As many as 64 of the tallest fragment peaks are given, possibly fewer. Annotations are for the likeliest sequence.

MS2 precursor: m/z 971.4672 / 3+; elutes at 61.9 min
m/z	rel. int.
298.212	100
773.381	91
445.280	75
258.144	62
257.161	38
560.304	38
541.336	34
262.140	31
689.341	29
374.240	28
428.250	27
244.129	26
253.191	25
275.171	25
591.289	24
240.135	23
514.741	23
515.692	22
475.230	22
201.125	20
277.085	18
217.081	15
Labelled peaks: 217.081 internal ES, 244.129 internal VSG, 257.161 y2-H2O, 258.144 y2-NH3, 275.171 y2, 277.085 internal EM(ox), 298.212 b3, 374.240 y3, 428.250 y4-NH3, 445.280 y4, 475.230 y8++, 541.336 b6, 560.304 y5, 689.341 y6
Best match: LALVSGVFAESGQNASSTDEM(ox)LEDAVQK
Confidence: highly likely, 90%
Close rivals: none close
Mods: oxidation on M21; Molecular formula: C122H198N32O48S; Theoretical neutral mass: 2911.3757 Da; Mass error: +1.4 ppm; Cleavages seen: 8 of 27; Species: Bacillus subtilis; Neutral mass: 2911.380 Da; Order not shown by the fragments: L1-L3, V4-G6, V7-E20, M21-L22, Q27-K28

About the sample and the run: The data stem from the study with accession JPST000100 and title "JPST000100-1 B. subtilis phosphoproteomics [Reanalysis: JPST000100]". The sample is from Bacillus subtilis. Recorded for this sample: extract: phosphopeptide enrichment. The peptides result from digestion with trypsin. Measured on TripleTOF 5600.